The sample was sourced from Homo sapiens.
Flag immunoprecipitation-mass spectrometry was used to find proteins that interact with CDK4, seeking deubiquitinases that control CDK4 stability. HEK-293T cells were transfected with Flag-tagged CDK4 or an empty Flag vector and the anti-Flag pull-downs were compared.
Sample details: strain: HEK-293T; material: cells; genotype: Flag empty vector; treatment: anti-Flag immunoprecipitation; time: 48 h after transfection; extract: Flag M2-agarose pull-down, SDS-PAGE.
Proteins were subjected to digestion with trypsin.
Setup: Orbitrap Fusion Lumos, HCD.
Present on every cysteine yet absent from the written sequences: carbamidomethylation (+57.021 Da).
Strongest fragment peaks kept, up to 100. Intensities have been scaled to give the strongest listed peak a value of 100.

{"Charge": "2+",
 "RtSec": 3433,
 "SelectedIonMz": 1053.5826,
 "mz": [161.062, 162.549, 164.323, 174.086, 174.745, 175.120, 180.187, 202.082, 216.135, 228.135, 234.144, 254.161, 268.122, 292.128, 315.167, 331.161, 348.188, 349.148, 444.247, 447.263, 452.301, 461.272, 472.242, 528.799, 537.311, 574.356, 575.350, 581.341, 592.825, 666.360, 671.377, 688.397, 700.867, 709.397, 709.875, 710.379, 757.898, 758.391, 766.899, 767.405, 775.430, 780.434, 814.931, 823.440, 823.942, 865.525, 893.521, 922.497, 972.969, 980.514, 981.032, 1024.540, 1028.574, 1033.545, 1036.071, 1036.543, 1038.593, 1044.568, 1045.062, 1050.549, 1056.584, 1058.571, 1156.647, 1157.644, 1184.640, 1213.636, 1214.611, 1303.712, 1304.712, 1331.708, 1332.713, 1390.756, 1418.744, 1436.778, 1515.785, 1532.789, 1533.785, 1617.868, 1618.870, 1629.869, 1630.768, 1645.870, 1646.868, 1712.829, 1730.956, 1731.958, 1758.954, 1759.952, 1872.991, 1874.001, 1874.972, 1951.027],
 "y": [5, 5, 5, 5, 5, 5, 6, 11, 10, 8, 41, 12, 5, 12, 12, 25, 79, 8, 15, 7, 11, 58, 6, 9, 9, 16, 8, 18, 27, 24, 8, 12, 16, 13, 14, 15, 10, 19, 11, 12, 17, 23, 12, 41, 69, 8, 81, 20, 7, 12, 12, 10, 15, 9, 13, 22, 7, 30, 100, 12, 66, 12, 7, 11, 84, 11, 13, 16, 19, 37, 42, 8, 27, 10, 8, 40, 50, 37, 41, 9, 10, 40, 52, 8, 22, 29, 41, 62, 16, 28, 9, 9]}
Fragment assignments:
  234.144 y2
  348.188 y3
  461.272 y4
  574.356 y5
  688.397 y6
  775.430 y7
  922.497 y8
  1050.549 y9
  254.161 b2
  452.301 b4
  581.341 b5
  709.397 b6
  780.434 b7
  893.521 b8
  1056.584 b9
  528.799 b9^2+
  1184.640 b10
  592.825 b10^2+
  1331.708 b11
  666.360 b11^2+
  1418.744 b12
  709.875 b12^2+
  1532.789 b13
  766.899 b13^2+
  1645.870 b14
  823.440 b14^2+
  1758.954 b15
  1872.991 b16
  980.514 b17^2+
  216.135 y2-H2O
  331.161 y3-NH3
  444.247 y4-NH3
  671.377 y6-NH3
  700.867 b12-H2O^2+
  757.898 b13-H2O^2+
  814.931 b14-NH3^2+
  865.525 a8
  1156.647 a10
  1303.712 a11
  1390.756 a12
  1617.868 a14
  1730.956 a15
  1044.568 parent-H2O^2+
  1045.062 parent-NH3^2+
  174.086 internal SN-CO
  202.082 internal SN
  228.135 internal NL
  292.128 internal YQ
  315.167 internal SNL
  349.148 internal FSN
  710.379 b12^2+ isotope
  767.405 b13^2+ isotope
  823.942 b14^2+ isotope
  1157.644 a10 isotope
  1304.712 a11 isotope
  1332.713 b11 isotope
  1533.785 b13 isotope
  1618.870 a14 isotope
  1646.868 b14 isotope
  1731.958 a15 isotope
  1759.952 b15 isotope
  1874.001 b16 isotope
Proposed peptide: RPVVEQALYQFSNLLNSK 90%
PTMs: none; Precursor error: +11.3 ppm; Backbone bonds with an ion: 15 of 17; Species: Homo sapiens; Neutral mass: 2105.151 Da; Residues the ladder does not order: R1-P2